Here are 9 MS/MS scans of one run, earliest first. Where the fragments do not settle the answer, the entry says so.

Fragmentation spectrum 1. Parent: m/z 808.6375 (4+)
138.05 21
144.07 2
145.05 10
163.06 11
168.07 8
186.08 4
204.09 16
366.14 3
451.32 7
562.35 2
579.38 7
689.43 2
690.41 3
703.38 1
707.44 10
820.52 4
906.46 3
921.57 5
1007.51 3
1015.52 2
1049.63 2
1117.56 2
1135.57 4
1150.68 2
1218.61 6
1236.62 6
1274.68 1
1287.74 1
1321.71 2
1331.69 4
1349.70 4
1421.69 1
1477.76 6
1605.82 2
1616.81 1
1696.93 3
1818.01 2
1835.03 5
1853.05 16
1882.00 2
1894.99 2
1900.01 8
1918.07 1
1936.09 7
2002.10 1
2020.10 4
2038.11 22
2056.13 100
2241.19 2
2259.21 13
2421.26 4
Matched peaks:
451.32  y1
579.38  y2
707.44  y3
820.52  y4
921.57  y5
1049.63  y6
1150.68  y7
1287.74  y8
703.38  b3
1274.68  b8
562.35  y2-NH3
689.43  y3-H2O
690.41  y3-NH3
1015.52  b6-H2O
138.05  ox HexNAc fragment
144.07  ox HexNAc fragment
168.07  ox HexNAc-2H2O
186.08  ox HexNAc-H2O
204.09  ox HexNAc
366.14  ox HexHexNAc
1853.05  Y0
2056.13  Y1
2259.21  Y2
2421.26  Y3
Putative peptide: (tmtpro)-FN(HexNAc2Hex6)HTQTIQQK(tmtpro)
ID confidence: 0.90
Calculated mass: 3230.5209 Da | Precursor error: -0.0 ppm | Cleavages seen: 8 of 9

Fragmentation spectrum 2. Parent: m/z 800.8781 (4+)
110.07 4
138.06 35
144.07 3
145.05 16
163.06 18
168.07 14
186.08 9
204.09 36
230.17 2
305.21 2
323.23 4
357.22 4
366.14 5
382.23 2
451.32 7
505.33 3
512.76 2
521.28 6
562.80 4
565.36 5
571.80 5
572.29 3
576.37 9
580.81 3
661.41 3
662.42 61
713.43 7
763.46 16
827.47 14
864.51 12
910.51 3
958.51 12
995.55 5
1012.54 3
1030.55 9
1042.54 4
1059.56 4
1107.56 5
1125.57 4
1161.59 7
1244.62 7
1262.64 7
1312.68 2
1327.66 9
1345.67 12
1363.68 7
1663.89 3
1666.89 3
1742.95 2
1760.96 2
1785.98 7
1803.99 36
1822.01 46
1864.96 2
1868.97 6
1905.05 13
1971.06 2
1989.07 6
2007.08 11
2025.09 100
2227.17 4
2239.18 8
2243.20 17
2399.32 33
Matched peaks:
451.32  y1
565.36  y2
662.42  y3
763.46  y4
382.23  y4(2+)
864.51  y5
995.55  y6
505.33  b2
576.37  b3
713.43  b4
357.22  b4(2+)
827.47  b5
958.51  b6
1059.56  b7
580.81  b8(2+)
1042.54  b7-NH3
521.28  b7-H2O(2+)
571.80  b8-H2O(2+)
572.29  b8-NH3(2+)
138.06  ox HexNAc fragment
144.07  ox HexNAc fragment
168.07  ox HexNAc-2H2O
186.08  ox HexNAc-H2O
204.09  ox HexNAc
366.14  ox HexHexNAc
1822.01  Y0
2025.09  Y1
110.07  imm(H)
305.21  intact tag
Putative peptide: (tmtpro)-SIAHN(HexNAc2Hex6)MTTPNK(tmtpro)
ID confidence: 0.90
Calculated mass: 3199.4821 Da | Precursor error: +0.4 ppm | Cleavages seen: 9 of 10

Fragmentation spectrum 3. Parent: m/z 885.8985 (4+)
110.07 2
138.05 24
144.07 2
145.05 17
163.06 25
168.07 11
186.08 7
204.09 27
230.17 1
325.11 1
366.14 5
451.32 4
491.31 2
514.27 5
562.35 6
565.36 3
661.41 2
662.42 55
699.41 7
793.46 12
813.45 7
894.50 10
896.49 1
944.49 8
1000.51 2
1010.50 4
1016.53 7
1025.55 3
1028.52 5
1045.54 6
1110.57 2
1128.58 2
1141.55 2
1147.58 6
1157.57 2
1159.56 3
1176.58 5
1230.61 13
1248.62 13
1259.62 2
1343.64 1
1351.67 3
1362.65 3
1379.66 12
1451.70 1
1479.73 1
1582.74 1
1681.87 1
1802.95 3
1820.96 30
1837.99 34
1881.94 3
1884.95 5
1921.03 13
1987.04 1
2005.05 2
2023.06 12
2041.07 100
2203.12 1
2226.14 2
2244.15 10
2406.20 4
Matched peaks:
451.32  y1
565.36  y2
662.42  y3
793.46  y4
894.50  y5
1025.55  y6
491.31  b2
562.35  b3
699.41  b4
813.45  b5
944.49  b6
1045.54  b7
1176.58  b8
1259.62  y8-NH3
1028.52  b7-NH3
514.27  b7-H2O(2+)
1159.56  b8-NH3
138.05  ox HexNAc fragment
144.07  ox HexNAc fragment
168.07  ox HexNAc-2H2O
186.08  ox HexNAc-H2O
204.09  ox HexNAc
366.14  ox HexHexNAc
1837.99  Y0
2041.07  Y1
2244.15  Y2
2406.20  Y3
110.07  imm(H)
Putative peptide: (tmtpro)-SVAHN(HexNAc2Hex8)MTMPNK(tmtpro)
ID confidence: 0.90
Calculated mass: 3539.5649 Da | Precursor error: +0.0 ppm | Cleavages seen: 9 of 10

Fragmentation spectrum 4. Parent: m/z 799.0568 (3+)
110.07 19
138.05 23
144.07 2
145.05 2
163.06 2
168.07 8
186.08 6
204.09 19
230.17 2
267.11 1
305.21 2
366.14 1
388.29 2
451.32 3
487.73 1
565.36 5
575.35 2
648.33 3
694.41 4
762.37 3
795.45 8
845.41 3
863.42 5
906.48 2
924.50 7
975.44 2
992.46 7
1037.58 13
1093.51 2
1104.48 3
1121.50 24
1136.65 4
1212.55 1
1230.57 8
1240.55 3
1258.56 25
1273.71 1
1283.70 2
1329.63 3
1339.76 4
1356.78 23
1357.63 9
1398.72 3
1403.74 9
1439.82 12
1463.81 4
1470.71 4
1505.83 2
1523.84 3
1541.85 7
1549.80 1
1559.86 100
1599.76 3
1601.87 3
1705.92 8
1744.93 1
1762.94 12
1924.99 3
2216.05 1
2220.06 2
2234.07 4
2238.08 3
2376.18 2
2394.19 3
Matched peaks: none made
Putative peptide: unassigned

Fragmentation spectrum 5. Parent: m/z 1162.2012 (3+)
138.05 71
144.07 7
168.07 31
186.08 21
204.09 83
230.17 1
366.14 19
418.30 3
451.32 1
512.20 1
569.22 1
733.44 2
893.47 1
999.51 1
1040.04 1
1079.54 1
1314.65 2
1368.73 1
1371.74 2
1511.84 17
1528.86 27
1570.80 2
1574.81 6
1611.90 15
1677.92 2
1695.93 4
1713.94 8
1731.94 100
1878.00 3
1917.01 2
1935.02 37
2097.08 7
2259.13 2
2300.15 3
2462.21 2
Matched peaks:
451.32  y1
418.30  b1
733.44  b4
893.47  b5
138.05  ox HexNAc fragment
144.07  ox HexNAc fragment
168.07  ox HexNAc-2H2O
186.08  ox HexNAc-H2O
204.09  ox HexNAc
366.14  ox HexHexNAc
512.20  ox HexHexNAcFuc
1528.86  Y0
1731.94  Y1
1878.00  Y1+Fuc
1935.02  Y2
2097.08  Y3
2259.13  Y4
Putative peptide: (tmtpro)-LSVEC(cam)ANK(tmtpro) carrying about 1956 Da of N-glycan of unsettled composition
ID confidence: 0.90

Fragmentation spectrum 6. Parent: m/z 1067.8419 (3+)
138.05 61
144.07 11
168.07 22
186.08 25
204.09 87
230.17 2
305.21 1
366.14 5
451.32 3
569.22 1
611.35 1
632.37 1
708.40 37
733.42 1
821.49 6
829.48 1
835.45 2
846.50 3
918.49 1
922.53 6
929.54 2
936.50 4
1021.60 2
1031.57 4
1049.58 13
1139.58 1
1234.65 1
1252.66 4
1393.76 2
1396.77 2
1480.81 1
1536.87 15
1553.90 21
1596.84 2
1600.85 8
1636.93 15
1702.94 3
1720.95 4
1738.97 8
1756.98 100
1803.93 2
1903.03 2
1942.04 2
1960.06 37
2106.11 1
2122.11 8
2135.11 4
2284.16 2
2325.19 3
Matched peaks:
451.32  y1
611.35  y2
708.40  y3
821.49  y4
922.53  y5
1021.60  y6
632.37  b4
733.42  b5
846.50  b6
829.48  b6-NH3
138.05  ox HexNAc fragment
144.07  ox HexNAc fragment
168.07  ox HexNAc-2H2O
186.08  ox HexNAc-H2O
204.09  ox HexNAc
366.14  ox HexHexNAc
1553.90  Y0
1756.98  Y1
1903.03  Y1+Fuc
1960.06  Y2
2106.11  Y2+Fuc
2122.11  Y3
2284.16  Y4
305.21  intact tag
Putative peptide: (tmtpro)-GGN(HexNAc5Hex3Fuc1)VTLPC(cam)K(tmtpro)
ID confidence: 0.90
Calculated mass: 3200.5025 Da | Precursor error: +0.4 ppm | Cleavages seen: 6 of 8 | From protein: Hyaluronan and proteoglycan link protein 1 (Hapln1, P03994) | Position in protein: 54-62 | Species: Rattus norvegicus

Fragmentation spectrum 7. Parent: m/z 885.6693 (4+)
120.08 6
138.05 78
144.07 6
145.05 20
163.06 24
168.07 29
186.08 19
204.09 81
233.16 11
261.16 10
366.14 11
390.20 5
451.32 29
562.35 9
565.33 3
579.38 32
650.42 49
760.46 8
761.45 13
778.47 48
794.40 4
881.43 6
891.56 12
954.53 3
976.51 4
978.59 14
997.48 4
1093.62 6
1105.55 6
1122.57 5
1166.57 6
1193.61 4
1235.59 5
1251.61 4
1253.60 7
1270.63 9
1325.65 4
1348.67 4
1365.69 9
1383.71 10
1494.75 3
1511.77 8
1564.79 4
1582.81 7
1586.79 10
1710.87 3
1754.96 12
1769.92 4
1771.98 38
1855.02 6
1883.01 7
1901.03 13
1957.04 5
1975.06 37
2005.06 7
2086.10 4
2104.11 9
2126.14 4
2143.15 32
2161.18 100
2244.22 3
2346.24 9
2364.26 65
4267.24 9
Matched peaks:
451.32  y1
579.38  y2
650.42  y3
778.47  y4
891.56  y5
978.59  y6
1093.62  y7
954.53  b5
1270.63  b8
1383.71  b9
1511.77  b10
1582.81  b11
1710.87  b12
562.35  y2-NH3
760.46  y4-H2O
761.45  y4-NH3
1166.57  b7-NH3
1253.60  b8-NH3
1365.69  b9-H2O
1494.75  b10-NH3
1564.79  b11-H2O
138.05  ox HexNAc fragment
144.07  ox HexNAc fragment
168.07  ox HexNAc-2H2O
186.08  ox HexNAc-H2O
204.09  ox HexNAc
366.14  ox HexHexNAc
2161.18  Y0
2364.26  Y1
120.08  imm(F)
Putative peptide: (tmtpro)-FLEPYN(HexNAc2Hex6)DSIQAQK(tmtpro)
ID confidence: 0.90
Calculated mass: 3538.6469 Da | Precursor error: +0.3 ppm | Cleavages seen: 8 of 12 | From protein: Sodium/potassium-transporting ATPase subunit beta-2 (Atp1b2, P13638) | Position in protein: 113-125 | Species: Rattus norvegicus

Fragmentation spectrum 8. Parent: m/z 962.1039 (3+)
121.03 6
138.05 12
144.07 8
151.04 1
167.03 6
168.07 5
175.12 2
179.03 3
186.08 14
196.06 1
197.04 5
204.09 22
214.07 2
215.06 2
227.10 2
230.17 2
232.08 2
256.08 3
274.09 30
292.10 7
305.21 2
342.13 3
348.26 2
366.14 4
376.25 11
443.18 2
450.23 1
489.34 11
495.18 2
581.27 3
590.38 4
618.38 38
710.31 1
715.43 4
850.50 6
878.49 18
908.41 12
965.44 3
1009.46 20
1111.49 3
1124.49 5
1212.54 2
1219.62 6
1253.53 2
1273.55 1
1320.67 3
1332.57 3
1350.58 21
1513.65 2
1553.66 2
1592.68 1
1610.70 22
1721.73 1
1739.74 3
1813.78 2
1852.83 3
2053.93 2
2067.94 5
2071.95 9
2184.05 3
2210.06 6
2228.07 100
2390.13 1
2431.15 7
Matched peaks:
175.12  y1
450.23  y4
581.27  y5
710.31  y6
908.41  y8
1009.46  y9
1124.49  y10
1253.53  y11
1350.58  y12
1513.65  y13
1610.70  y14
1739.74  y15
1852.83  y16
376.25  b1
489.34  b2
618.38  b3
715.43  b4
878.49  b5
1219.62  b8
1320.67  b9
1332.57  y12-H2O
1592.68  y14-H2O
1721.73  y15-H2O
348.26  a1
590.38  a3
850.50  a5
138.05  ox HexNAc fragment
144.07  ox HexNAc fragment
168.07  ox HexNAc-2H2O
186.08  ox HexNAc-H2O
204.09  ox HexNAc
274.09  ox NeuAc-H2O
292.10  ox NeuAc
366.14  ox HexHexNAc
2228.07  Y0
2431.15  Y1
227.10  EP internal
342.13  PED internal
443.18  PEDT internal
305.21  intact tag
Putative peptide: (tmtpro)-ALEPYPEDTPTEMTSSR plus O-linked sugar of composition HexNAc1Hex1NeuAc1 (+656.228 Da), site not determined
ID confidence: 0.90

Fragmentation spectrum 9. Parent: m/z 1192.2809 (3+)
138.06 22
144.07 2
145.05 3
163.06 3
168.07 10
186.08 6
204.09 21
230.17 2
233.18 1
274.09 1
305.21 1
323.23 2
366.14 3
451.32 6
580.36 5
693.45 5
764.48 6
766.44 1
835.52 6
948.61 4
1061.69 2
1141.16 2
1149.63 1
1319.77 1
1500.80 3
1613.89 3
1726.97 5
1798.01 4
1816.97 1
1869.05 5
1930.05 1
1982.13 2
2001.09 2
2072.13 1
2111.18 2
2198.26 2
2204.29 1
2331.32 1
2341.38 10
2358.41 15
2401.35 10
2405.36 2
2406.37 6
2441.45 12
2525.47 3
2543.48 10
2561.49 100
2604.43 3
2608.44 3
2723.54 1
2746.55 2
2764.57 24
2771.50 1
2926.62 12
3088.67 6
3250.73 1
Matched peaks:
451.32  y1
580.36  y2
693.45  y3
764.48  y4
835.52  y5
948.61  y6
1061.69  y7
1319.77  y9
138.06  ox HexNAc fragment
144.07  ox HexNAc fragment
168.07  ox HexNAc-2H2O
186.08  ox HexNAc-H2O
204.09  ox HexNAc
366.14  ox HexHexNAc
2358.41  Y0
2561.49  Y1
2764.57  Y2
2926.62  Y3
3088.67  Y4
3250.73  Y5
305.21  intact tag
Putative peptide: (tmtpro)-N(HexNAc2Hex5)STK(tmtpro)EEILAALEK(tmtpro)
ID confidence: 0.90
Calculated mass: 3573.8216 Da | Precursor error: -0.2 ppm | Cleavages seen: 8 of 12 | From protein: Prosaposin (Psap, P10960) | Position in protein: 456-468 | Species: Rattus norvegicus

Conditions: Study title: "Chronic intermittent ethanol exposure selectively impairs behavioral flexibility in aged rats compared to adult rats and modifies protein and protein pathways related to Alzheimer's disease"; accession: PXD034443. Sample from Rattus norvegicus. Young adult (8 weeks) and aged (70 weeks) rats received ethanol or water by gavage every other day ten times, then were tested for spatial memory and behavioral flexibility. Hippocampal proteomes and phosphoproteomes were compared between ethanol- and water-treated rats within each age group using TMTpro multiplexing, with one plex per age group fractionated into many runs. Recorded for this sample: material: hippocampus; time: young adult (8 weeks old at start); tmt mix: ethanol gavage and water gavage rats; fraction: 5. The digest was prepared with trypsin. The measurements were made on Q Exactive HF.